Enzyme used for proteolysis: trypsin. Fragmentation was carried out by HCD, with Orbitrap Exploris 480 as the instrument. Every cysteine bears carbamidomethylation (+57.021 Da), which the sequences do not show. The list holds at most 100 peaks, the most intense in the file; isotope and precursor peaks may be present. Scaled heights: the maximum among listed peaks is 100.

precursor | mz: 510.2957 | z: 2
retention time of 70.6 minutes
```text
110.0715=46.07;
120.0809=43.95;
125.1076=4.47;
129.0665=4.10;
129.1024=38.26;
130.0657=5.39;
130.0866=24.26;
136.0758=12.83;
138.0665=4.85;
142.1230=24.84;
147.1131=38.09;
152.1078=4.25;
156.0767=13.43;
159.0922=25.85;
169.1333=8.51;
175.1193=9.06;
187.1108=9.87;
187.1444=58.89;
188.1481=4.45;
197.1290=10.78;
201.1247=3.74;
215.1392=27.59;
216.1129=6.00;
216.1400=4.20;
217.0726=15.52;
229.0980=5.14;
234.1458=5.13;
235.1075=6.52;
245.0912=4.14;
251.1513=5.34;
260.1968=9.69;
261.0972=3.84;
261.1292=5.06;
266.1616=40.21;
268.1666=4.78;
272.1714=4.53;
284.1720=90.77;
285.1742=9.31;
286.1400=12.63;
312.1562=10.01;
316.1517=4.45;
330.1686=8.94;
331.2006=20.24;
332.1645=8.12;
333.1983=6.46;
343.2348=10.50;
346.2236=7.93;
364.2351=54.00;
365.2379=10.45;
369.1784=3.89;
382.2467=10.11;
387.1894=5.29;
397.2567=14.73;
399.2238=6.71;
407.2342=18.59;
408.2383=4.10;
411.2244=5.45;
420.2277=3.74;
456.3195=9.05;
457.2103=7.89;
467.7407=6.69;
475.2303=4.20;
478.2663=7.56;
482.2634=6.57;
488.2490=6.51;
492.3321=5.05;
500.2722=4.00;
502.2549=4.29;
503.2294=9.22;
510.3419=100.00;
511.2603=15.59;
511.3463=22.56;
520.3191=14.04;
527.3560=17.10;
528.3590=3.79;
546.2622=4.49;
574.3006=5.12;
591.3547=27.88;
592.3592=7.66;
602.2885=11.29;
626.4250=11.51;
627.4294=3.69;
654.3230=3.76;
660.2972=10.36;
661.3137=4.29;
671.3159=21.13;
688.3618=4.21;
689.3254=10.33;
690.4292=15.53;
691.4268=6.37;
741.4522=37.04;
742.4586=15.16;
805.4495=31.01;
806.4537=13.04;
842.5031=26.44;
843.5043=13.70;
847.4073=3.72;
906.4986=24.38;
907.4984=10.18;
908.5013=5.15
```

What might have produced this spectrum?
ITDVALM[Oxidation]LK (prob. 0.99)

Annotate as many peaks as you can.
147.1131 = y1, 260.1968 = y2, 407.2342 = y3, 520.3191 = y4, 591.3547 = y5, 690.4292 = y6, 805.4495 = y7, 906.4986 = y8, 215.1392 = b2, 330.1686 = b3, 500.2722 = b5, 129.1024 = y1-H2O, 130.0866 = y1-NH3, 343.2348 = y3-CH4SO, 456.3195 = y4-CH4SO, 527.3560 = y5-CH4SO, 626.4250 = y6-CH4SO, 741.4522 = y7-CH4SO, 842.5031 = y8-CH4SO, 197.1290 = b2-H2O, 312.1562 = b3-H2O, 411.2244 = b4-H2O, 482.2634 = b5-H2O, 187.1444 = a2, 286.1400 = int(DVA), 316.1517 = int(TDV), 332.1645 = int(ALM[Oxidation]), 387.1894 = int(TDVA), 399.2238 = int(DVAL), 188.1481 = a2 isotope, 216.1400 = b2 isotope, 408.2383 = y3 isotope, 528.3590 = y5-CH4SO isotope, 592.3592 = y5 isotope, 627.4294 = y6-CH4SO isotope, 691.4268 = y6 isotope, 742.4586 = y7-CH4SO isotope, 806.4537 = y7 isotope, 843.5043 = y8-CH4SO isotope, 907.4984 = y8 isotope, 908.5013 = y8 2nd isotope

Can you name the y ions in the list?
y1, y2, y3, y4, y5, y6, y7 and y8.

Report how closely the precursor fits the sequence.
The calculated m/z is 510.2939, so the error is +3.5 ppm.

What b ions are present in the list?
b2, b3 and b5.